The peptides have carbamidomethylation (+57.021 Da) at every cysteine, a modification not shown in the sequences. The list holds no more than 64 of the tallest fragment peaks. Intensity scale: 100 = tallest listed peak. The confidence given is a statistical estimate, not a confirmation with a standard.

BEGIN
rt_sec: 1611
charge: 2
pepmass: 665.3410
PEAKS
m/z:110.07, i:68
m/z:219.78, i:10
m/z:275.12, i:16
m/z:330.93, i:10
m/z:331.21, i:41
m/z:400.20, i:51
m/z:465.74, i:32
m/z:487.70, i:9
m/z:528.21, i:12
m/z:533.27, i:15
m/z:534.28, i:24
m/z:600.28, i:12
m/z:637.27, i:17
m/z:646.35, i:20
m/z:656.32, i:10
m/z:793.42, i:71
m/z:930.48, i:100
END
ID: VYHHFISDGVR, very strong
Modified residues: none; Monoisotopic mass: 1328.6626 Da; Precursor error: +3.7 ppm; Explained intensity: 85%; Cleavages seen: 6 of 10; Termini: one end was not made by the enzyme
Annotated peaks:
imm(H) 110.07
int(HH) 275.12
y3 331.21
b3 400.20
y8++ 465.74
y5 533.27
y9++ 534.28
y6 646.35
y7 793.42
y8 930.48

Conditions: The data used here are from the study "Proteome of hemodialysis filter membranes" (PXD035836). The sample was sourced from Homo sapiens. Sample conditions: material: hemodialysis membrane eluate; clinical group: end stage renal disease; treatment: hemodialysis; extract: chaotropic buffer elution; time: day 9; method: Orbitrap Exploris 480 with FAIMS. Enzyme used for proteolysis: trypsin. How were the ions fragmented? By HCD.